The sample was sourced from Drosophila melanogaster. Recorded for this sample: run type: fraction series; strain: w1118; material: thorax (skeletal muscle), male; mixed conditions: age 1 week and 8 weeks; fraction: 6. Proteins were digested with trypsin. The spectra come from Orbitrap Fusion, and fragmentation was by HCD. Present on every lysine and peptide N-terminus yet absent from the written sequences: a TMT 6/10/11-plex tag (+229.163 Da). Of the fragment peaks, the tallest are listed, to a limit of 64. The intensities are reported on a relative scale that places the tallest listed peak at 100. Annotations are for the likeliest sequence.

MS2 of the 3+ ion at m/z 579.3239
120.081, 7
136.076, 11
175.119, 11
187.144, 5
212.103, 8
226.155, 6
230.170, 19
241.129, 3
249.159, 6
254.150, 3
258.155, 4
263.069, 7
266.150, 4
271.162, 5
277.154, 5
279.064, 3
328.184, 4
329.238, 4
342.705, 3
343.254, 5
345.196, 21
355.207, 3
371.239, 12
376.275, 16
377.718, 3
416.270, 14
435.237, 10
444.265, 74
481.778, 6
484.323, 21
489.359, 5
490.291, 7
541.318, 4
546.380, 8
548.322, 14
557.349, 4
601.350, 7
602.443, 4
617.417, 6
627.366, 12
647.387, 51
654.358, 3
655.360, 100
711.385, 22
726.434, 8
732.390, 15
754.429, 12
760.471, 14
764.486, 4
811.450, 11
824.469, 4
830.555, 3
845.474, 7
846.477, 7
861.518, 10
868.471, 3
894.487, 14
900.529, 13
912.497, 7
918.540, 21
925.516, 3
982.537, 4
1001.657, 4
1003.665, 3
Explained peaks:
175.119 → y1+
435.237 → y3+
548.322 → y4+
711.385 → y5+
824.469 → y6+
925.516 → y7+
982.537 → y8+
345.196 → b1+
444.265 → b2+
541.318 → b3+
655.360 → b4+
754.429 → b5+
811.450 → b6+
912.497 → b7+
258.155 → y2-CH4SO+
371.239 → y3-CH4SO+
484.323 → y4-CH4SO+
266.150 → y4-NH3++
647.387 → y5-CH4SO+
760.471 → y6-CH4SO+
861.518 → y7-CH4SO+
918.540 → y8-CH4SO+
894.487 → b7-H2O+
416.270 → a2+
627.366 → a4+
726.434 → a5+
212.103 → PN internal
249.159 → LY-CO internal
277.154 → LY internal
136.076 → imm(Y)
230.170 → cleaved tag
Proposed peptides:
  DVPNVGTLYLLM(+15.99)R - 0.99
Elemental formula: C75[13C]4H131N18[15N]O22S
Monoisotopic mass: 1734.9541 Da
Mass error: -2.5 ppm
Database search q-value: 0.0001
Protein: Putative fatty acyl-CoA reductase CG8306 (CG8306, Q960W6)
Position in protein: 35-47
Species: Drosophila melanogaster
Measured neutral mass: 1734.950 Da